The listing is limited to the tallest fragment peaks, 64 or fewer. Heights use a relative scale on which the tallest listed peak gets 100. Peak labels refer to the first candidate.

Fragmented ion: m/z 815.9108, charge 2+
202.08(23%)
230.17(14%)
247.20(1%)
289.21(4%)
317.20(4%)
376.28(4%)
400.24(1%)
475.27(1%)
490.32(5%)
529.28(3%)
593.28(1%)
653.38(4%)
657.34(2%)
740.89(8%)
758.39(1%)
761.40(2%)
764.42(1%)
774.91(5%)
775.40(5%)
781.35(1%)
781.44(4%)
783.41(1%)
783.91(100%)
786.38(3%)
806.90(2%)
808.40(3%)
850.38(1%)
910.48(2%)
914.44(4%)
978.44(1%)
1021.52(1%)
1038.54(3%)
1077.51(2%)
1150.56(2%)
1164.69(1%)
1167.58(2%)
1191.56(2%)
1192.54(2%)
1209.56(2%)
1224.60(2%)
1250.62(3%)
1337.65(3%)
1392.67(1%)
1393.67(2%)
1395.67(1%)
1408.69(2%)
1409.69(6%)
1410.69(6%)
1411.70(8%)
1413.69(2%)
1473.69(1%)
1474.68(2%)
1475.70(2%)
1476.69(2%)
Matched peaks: y1 +K[+229.1629] (376.28) | y2 +N (490.32) | y3 +Y (653.38) | y4 +Q (781.44) | y5 +E (910.48) | y6 +Q (1038.54) | y7 +E (1167.58) | b1 +[+229.1629]-S (317.20) | b3 +M[+15.9949]E (593.28) | b5 +QE (850.38) | b6 +Q (978.44) | y4-NH3 (764.42) | y6-NH3 (1021.52) | y7-NH3 (1150.56) | y8-CH4SO (1250.62) | b2-CH4SO (400.24) | b3-CH4SO (529.28) | b4-CH4SO (657.34) | b5-CH4SO (786.38) | b6-CH4SO (914.44) | b7-CH4SO (1077.51) | a1 (289.21) | parent-CH4SO^2 (783.91) | parent-H2O^2 (806.90) | intact tag (230.17)
Hits:
- [+229.1629]-SM[+15.9949]EQEQYNK[+229.1629]: 0.90
PTMs: a TMT 6/10/11-plex tag on the N-terminus, oxidation on M2 and a TMT 6/10/11-plex tag on K9; Chemical formula: C63[13C]8H113N15[15N]2O24S; Share of listed intensity explained: 63%; Bond coverage: 8 of 8; Neutral mass: 1629.807 Da; Termini: one end was not made by the enzyme; Order not shown by the fragments: none

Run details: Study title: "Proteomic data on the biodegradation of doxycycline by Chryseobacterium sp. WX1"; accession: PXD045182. The specimen is from Chryseobacterium sp. P567. Sample conditions: strain: WX1; material: cells; time: 24 h; medium: doxycycline degradation medium. Protease: trypsin. The spectra come from Orbitrap Exploris 480, and fragmentation was by HCD.